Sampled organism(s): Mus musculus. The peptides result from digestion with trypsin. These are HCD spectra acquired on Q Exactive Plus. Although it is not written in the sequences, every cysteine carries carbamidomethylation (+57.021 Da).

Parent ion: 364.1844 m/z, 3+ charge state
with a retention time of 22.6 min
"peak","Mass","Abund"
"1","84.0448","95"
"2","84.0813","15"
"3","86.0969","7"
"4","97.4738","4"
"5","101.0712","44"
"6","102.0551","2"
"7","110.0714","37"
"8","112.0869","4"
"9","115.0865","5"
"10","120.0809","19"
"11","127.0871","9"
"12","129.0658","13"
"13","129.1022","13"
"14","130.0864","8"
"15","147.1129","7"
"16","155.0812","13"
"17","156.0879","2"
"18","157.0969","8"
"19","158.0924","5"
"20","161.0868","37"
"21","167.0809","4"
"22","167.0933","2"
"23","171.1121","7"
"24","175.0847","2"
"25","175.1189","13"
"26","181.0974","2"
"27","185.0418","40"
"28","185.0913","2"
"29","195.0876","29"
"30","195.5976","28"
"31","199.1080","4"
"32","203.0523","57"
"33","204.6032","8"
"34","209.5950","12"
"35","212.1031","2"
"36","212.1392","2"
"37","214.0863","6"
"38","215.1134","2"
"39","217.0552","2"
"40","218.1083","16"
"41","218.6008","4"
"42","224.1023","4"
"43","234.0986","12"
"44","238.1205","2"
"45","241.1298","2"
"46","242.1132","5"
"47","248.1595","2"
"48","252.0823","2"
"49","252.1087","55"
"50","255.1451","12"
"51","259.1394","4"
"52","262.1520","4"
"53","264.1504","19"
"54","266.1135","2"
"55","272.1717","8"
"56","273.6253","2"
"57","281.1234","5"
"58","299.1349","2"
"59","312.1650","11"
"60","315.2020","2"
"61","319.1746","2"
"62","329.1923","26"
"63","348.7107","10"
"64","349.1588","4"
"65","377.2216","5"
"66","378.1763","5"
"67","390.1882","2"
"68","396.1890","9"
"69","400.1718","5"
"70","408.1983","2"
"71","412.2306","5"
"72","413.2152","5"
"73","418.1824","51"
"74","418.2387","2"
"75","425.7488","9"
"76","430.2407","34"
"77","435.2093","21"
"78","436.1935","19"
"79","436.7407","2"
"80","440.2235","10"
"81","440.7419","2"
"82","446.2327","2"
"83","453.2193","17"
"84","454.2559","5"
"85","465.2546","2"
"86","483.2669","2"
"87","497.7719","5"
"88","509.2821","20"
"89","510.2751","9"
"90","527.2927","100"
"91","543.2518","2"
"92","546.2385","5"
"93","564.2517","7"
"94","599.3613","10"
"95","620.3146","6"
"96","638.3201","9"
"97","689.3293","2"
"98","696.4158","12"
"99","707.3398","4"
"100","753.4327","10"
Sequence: HGGPSQPTGPR
Chance of being right: 99%
Alternative assignments: none in contention
Mods: none
Molecular formula: C45H71N17O15
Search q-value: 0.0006
Species: Mus musculus
Neutral mass: 1089.531 Da
Cleavage: one end was not made by the enzyme
Order not shown by the fragments: H1-G2
Fragment matches: imm. Q-NH3 (84.0448); imm. Q (101.0712); imm. H (110.0714); imm. R-NH3 (112.0869); int. GP-CO (127.0871); int. GP (155.0812); int. PS-CO (157.0969); y1-NH3 (158.0924); int. PS-H2O (167.0809); a2 (167.0933); int. PT-CO (171.1121); b4++ (175.0847); y1 (175.1189); int. PT-H2O (181.0974); int. PS (185.0913); b2 (195.0876); int. PT (199.1080); b5-H2O++ (209.5950); int. GGP (212.1031); b5++ (218.6008); int. GPS-H2O (224.1023); b3-H2O (234.0986); int. GPS (242.1132); b3 (252.1087); y2-NH3 (255.1451); y5++ (264.1504); y2 (272.1717); b6-H2O++ (273.6253); int. GGPS (299.1349); y3-NH3 (312.1650); y6-H2O++ (319.1746); y3 (329.1923); b4 (349.1588); a5 (408.1983); y4-H2O (412.2306); y4-NH3 (413.2152); b5-H2O (418.1824); y4 (430.2407); b5 (436.1935); y9-NH3++ (440.2235); y5-H2O (509.2821); y5 (527.2927); b6-H2O (546.2385); b6 (564.2517); y6-NH3 (638.3201)